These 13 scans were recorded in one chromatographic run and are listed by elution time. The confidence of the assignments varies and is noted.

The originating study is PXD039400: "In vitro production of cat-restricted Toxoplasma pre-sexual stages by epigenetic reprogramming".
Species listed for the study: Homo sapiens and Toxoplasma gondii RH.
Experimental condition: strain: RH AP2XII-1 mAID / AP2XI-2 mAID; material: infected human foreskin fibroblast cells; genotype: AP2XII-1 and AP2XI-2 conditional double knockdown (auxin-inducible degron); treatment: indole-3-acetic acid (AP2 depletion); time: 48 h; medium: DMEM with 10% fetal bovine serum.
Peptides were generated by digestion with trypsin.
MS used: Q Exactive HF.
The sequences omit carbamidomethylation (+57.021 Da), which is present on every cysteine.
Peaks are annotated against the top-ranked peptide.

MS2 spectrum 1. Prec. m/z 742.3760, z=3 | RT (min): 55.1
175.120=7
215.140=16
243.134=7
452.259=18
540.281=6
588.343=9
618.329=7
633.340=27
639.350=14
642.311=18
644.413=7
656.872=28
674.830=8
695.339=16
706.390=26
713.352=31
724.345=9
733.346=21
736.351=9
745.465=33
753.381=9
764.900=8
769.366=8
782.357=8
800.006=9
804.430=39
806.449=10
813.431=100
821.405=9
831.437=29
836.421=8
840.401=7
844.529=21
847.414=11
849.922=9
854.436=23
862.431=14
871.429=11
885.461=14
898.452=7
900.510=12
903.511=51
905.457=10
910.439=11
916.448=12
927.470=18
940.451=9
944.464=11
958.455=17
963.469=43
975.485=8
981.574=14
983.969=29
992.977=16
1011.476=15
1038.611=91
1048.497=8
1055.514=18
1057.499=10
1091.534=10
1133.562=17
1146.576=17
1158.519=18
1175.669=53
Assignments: 900.51 y9, 849.92 y16(2+)
Possible identities:
1. NPAELEGM[Oxidation]KEAHVQDGVALAK as its M+2 isotope | 0.40
2. QRPEELTHVSAGGDVSQGLSR as its M+2 isotope | 0.15
3. other | 0.45
More than one sequence is compatible with the scan.
Measured neutral mass: 2224.106 Da (M+2 peak)

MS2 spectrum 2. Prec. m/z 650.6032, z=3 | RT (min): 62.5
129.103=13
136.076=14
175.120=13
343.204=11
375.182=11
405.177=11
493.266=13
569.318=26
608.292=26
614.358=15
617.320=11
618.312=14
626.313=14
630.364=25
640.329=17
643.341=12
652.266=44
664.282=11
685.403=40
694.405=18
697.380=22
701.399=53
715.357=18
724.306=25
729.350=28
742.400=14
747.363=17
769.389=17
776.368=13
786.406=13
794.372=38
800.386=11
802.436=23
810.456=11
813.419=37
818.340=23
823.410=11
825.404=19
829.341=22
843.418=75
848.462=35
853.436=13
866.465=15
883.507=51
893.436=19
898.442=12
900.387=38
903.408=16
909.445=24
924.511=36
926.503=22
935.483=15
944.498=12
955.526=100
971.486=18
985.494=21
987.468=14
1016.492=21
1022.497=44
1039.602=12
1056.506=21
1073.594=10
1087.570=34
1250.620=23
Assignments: 175.12 y1, 614.36 y4, 786.41 y6, 724.31 y13(2+), 818.34 y15(2+), 769.39 y6-NH3
Possible identities:
1. GAGEGMGEGGDMN[Deamidated]GDWRPR | 0.60
2. other | 0.40
Measured neutral mass: 1948.788 Da

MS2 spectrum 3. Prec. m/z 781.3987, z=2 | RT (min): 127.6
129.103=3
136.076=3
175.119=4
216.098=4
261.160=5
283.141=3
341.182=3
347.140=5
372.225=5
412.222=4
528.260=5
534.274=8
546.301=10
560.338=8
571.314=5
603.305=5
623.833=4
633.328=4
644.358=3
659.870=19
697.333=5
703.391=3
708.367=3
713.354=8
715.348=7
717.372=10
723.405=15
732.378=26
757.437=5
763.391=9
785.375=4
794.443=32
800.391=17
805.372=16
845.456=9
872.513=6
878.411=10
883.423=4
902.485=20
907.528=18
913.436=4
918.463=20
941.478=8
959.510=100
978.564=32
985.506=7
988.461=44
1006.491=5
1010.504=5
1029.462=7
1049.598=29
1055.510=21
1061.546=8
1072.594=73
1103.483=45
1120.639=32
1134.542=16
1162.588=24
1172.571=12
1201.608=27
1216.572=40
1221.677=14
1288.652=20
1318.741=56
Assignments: 372.23 y3, 603.31 y6, 805.37 y8, 918.46 y9, 1055.51 y10, 528.26 y10(2+), 261.16 b2, 644.36 b5, 757.44 b6, 959.51 b8, 129.10 y1-H2O, 941.48 b8-H2O, 1172.57 b11-H2O
Possible identities:
1. LFVFHLSDSGSPQK | 0.55
2. other | 0.45
Measured neutral mass: 1560.783 Da

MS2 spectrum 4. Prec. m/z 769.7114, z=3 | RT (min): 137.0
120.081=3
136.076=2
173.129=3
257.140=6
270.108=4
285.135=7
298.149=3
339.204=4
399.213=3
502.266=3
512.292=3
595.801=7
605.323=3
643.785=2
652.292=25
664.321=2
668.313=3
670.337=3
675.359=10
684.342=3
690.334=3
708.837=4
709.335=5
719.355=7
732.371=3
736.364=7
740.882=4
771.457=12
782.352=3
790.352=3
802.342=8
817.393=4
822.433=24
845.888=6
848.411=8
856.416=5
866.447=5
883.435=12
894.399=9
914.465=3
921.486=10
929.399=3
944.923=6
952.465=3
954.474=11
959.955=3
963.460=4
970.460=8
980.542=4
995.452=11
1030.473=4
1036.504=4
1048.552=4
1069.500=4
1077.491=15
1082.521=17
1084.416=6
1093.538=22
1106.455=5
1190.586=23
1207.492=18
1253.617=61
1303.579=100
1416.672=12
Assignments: 719.36 y6, 1077.49 y9, 1303.58 y11, 652.29 y11(2+), 1416.67 y12, 708.84 y12(2+), 790.35 y13(2+), 643.79 y11-NH3(2+), 845.89 y14-NH3(2+), 173.13 a2, 339.20 internal-PLQ, 502.27 internal-PLQY, 136.08 Imm-Y, 709.34 y12(2+) M+1
Possible identities:
1. SLTSPLQYLPENEDSEKEAR as its M+1 isotope | 0.25
2. SLTSPLQ[Deamidated]YLPENEDSEKEAR | 0.05
3. other | 0.70
The extra dalton could be deamidation or an isotope peak.
Measured neutral mass: 2306.112 Da (M+1 peak)

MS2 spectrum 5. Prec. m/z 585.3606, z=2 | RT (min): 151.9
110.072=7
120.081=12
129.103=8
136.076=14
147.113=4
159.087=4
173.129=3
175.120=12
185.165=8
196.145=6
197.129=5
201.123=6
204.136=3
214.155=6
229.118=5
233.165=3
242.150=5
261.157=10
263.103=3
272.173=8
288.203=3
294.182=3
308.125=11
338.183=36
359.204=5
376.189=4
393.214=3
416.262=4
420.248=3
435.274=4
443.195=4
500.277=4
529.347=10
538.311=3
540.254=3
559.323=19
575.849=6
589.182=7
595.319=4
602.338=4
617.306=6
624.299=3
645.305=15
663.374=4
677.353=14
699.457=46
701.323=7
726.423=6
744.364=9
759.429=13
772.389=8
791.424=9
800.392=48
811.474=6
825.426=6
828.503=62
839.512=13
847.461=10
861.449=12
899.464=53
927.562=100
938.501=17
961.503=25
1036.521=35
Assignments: 175.12 y1, 288.20 y2, 416.26 y3, 529.35 y4, 699.46 y6, 828.50 y7, 927.56 y8, 242.15 b2, 811.47 y7-NH3, 214.16 a2, 575.85 precursor-H2O(2+)
Possible identities:
1. QIVEGILQLR as its M+1 isotope | 0.99
Cleavages seen: 7 of 9
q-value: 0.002
Measured neutral mass: 1168.707 Da (M+1 peak)
Order not shown by the fragments: Q1-I2, G5-I6

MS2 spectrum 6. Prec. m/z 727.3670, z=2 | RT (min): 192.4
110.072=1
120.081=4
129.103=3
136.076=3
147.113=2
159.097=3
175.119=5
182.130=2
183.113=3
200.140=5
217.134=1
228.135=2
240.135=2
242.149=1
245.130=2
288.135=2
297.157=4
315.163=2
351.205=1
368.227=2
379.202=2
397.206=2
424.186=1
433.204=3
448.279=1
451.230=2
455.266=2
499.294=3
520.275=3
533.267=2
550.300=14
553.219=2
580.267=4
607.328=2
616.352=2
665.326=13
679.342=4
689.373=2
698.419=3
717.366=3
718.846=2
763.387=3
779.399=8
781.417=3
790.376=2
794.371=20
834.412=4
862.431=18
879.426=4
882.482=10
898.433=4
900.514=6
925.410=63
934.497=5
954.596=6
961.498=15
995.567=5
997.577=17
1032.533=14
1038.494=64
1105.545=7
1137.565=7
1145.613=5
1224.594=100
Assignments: 175.12 y1, 451.23 y3, 550.30 y4, 665.33 y5, 794.37 y6, 925.41 y7, 1038.49 y8, 1137.57 y9, 1224.59 y10, 228.14 b2, 315.16 b3, 297.16 b3-H2O, 397.21 b4-NH3, 200.14 a2, 717.37 precursor-H2O(2+), 120.08 Imm-F
Possible identities:
1. QVSVLMEDVFER as its M+2 isotope | 0.99
Cleavages seen: 9 of 11
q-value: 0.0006
Measured neutral mass: 1452.719 Da (M+2 peak)
Order not shown by the fragments: Q1-V2, F10-E11

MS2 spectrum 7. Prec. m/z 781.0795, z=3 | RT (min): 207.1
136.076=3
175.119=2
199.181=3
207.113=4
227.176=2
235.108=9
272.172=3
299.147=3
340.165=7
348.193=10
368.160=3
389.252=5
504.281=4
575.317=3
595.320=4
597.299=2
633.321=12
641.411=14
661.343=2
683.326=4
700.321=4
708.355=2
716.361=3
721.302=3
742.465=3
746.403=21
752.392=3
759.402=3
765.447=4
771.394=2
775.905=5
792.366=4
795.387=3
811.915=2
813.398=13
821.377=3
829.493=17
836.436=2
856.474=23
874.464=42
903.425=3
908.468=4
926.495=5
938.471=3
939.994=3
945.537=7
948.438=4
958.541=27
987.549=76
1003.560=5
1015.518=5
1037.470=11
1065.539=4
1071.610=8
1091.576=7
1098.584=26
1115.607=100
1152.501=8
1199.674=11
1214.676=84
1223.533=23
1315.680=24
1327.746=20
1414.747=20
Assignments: 175.12 y1, 641.41 y5, 742.47 y6, 829.49 y7, 958.54 y8, 1071.61 y9, 1315.68 y11, 1414.75 y12, 1065.54 y19(2+), 813.40 b8, 926.50 b9, 795.39 b8-H2O, 908.47 b9-H2O
Possible identities:
1. LPTSADVEIVDELESTPQLKR as its M+1 isotope | 0.99
Cleavages seen: 10 of 20
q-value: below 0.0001
Measured neutral mass: 2340.217 Da (M+1 peak)
Order not shown by the fragments: L1-P2, T3-E8, D11-E12, P17-K20

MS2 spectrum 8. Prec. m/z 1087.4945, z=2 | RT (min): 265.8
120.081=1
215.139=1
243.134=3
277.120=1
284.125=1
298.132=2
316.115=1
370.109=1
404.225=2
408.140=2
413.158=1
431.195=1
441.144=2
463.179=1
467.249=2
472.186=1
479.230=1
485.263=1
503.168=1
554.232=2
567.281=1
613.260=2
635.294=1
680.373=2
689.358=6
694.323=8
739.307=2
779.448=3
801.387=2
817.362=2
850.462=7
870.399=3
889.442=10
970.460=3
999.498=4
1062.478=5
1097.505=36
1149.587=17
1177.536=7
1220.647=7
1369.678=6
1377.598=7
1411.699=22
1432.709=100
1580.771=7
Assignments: 479.23 y4, 694.32 y6, 970.46 y8, 1377.60 y11, 243.13 b2, 485.26 b4, 467.25 b4-H2O, 215.14 a2, 120.08 Imm-F
Possible identities:
1. ELIEYFYDEYLSQNMSK as its M+2 isotope | 0.85
2. other | 0.15
Cleavages seen: 6 of 16
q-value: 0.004
Measured neutral mass: 2172.974 Da (M+2 peak)
Order not shown by the fragments: E1-L2, I3-E4, Y5-F6, Y7-E9, Y10-L11, S12-Q13, N14-K17

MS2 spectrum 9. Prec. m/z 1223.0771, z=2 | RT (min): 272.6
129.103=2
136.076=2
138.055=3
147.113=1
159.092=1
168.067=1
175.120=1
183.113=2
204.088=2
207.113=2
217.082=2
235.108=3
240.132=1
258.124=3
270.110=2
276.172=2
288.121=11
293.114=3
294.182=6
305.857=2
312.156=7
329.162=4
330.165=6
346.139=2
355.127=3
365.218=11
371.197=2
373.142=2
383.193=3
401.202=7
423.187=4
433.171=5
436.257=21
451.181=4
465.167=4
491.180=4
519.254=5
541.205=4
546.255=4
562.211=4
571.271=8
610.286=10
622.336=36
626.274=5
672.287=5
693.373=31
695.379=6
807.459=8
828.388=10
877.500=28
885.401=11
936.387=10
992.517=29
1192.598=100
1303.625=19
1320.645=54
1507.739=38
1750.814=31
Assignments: 147.11 y1, 294.18 y2, 365.22 y3, 436.26 y4, 622.34 y5, 693.37 y6, 877.50 y8, 992.52 y9, 1192.60 y11, 1320.65 y12, 330.17 b3, 401.20 b4, 936.39 b9, 129.10 y1-H2O, 276.17 y2-H2O, 1303.63 y12-NH3, 183.11 b2-H2O, 312.16 b3-H2O, 383.19 b4-H2O, 546.26 b5-H2O, 207.11 internal-AY-CO, 217.08 internal-SE, 235.11 internal-AY, 258.12 internal-AW, 270.11 internal-SEA-H2O, 288.12 internal-SEA, 293.11 internal-YE, 329.16 internal-AWA, 451.18 internal-SEAY, 136.08 Imm-Y, 159.09 Imm-W
Possible identities:
1. LSEAYEGDAWQAEDALAWAAFK as its M+3 isotope | 0.90
2. LSEAYEGDAWQ[Deamidated]AEDALAWAAFK as its M+2 isotope | 0.05
The extra dalton could be deamidation or an isotope peak.
Cleavages seen: 13 of 21
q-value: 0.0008
Measured neutral mass: 2444.140 Da (M+3 peak)
Order not shown by the fragments: L1-E3, Y5-A9, A12-E13, A15-L16

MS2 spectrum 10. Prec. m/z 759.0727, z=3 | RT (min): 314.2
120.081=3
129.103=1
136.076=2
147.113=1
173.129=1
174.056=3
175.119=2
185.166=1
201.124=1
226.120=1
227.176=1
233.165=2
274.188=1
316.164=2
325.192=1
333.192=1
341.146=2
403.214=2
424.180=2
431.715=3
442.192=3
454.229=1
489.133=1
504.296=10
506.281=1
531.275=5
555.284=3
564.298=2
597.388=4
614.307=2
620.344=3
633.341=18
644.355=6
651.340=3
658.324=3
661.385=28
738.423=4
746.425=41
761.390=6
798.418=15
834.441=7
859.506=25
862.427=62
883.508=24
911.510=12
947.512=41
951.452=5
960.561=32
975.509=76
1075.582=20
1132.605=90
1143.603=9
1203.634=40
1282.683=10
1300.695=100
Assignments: 175.12 y1, 274.19 y2, 504.30 y4, 633.34 y5, 746.43 y6, 859.51 y7, 960.56 y8, 1075.58 y9, 1132.61 y10, 1203.63 y11, 1300.70 y12, 403.21 b3, 531.28 b4, 644.36 b5, 862.43 b6, 431.72 b6(2+), 975.51 b7, 1143.60 b9, 658.32 b11(2+), 1282.68 y12-H2O, 911.51 b7-CH4SO, 947.51 a7, 226.12 internal-PAG, 227.18 internal-LL, 341.15 internal-PAGD, 442.19 internal-PAGDT
Possible identities:
1. RVM[Oxidation]QLW[Dioxidation]LPAGDTLLEMVVR | 0.90
Cleavages seen: 15 of 18
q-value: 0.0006
Measured neutral mass: 2274.196 Da
Order not shown by the fragments: R1-M3, M16-V17

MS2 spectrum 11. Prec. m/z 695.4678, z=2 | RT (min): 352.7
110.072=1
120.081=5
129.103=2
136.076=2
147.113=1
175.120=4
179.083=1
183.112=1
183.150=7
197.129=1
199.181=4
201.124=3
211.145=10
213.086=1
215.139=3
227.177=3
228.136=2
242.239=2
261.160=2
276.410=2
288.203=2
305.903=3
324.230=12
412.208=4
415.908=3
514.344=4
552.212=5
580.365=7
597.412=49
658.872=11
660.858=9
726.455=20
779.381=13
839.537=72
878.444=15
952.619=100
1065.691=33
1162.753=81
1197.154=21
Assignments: 175.12 y1, 288.20 y2, 597.41 y5, 726.46 y6, 839.54 y7, 952.62 y8, 1065.69 y9, 1162.75 y10, 227.18 b2, 324.23 b3, 199.18 a2, 183.15 internal-LP-CO, 211.15 internal-LP
Possible identities:
1. LLPLLLEPLVLR as its M+1 isotope | 0.99
Cleavages seen: 8 of 11
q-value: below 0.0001
Measured neutral mass: 1388.921 Da (M+1 peak)
Order not shown by the fragments: P8-V10

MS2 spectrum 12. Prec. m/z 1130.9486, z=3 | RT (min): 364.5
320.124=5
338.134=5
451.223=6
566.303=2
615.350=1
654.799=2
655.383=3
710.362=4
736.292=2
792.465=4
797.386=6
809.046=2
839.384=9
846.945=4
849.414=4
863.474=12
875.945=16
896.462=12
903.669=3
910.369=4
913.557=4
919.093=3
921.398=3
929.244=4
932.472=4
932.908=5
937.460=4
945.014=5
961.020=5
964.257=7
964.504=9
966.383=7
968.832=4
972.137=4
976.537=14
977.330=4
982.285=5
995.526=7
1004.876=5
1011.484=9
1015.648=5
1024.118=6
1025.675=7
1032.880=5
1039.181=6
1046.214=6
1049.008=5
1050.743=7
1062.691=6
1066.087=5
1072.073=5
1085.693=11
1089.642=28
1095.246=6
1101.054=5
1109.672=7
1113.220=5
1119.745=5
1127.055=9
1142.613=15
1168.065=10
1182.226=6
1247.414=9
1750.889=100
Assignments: 710.36 y5, 797.39 y6, 896.46 y7, 995.53 y8, 1142.61 y9, 1750.89 y16, 875.95 y16(2+), 338.13 b3, 451.22 b4, 320.12 b3-H2O, 655.38 internal-PVTPFL
Possible identities:
1. SSYLVPVTPFLHAILPPAANSAFVVSPQYFR as its M+2 isotope | 0.90
Cleavages seen: 8 of 30
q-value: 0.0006
Measured neutral mass: 3389.824 Da (M+2 peak)
Order not shown by the fragments: S1-Y3, V5-L15, P16-A22, P27-R31

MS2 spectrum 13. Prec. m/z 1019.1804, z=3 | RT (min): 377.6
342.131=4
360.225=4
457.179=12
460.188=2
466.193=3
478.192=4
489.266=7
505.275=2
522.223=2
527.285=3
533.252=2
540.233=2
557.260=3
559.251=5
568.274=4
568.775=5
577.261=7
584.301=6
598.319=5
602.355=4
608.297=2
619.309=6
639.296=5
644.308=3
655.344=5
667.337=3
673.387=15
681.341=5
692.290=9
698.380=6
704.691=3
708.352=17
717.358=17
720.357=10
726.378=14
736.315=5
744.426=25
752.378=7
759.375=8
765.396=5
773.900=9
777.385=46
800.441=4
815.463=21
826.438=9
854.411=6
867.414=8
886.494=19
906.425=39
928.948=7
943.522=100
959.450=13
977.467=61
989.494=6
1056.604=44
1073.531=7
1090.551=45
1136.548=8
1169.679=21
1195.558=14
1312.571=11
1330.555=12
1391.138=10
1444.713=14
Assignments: 360.23 y4, 489.27 y5, 602.36 y6, 673.39 y7, 744.43 y8, 815.46 y9, 886.49 y10, 943.52 y11, 1056.60 y12, 1169.68 y13, 478.19 b4, 577.26 b5, 692.29 b6, 698.38 y15-NH3(2+), 460.19 b4-H2O, 559.25 b5-H2O, 1312.57 b12-H2O, 342.13 internal-DPE, 540.23 internal-PEDPT, 639.30 internal-PEDPTV
Possible identities:
1. GTEW[Trp->Kynurenin]VDPEDPTVIAENELLGAAAAIEAAAK | 0.35
2. other | 0.65
Measured neutral mass: 3054.519 Da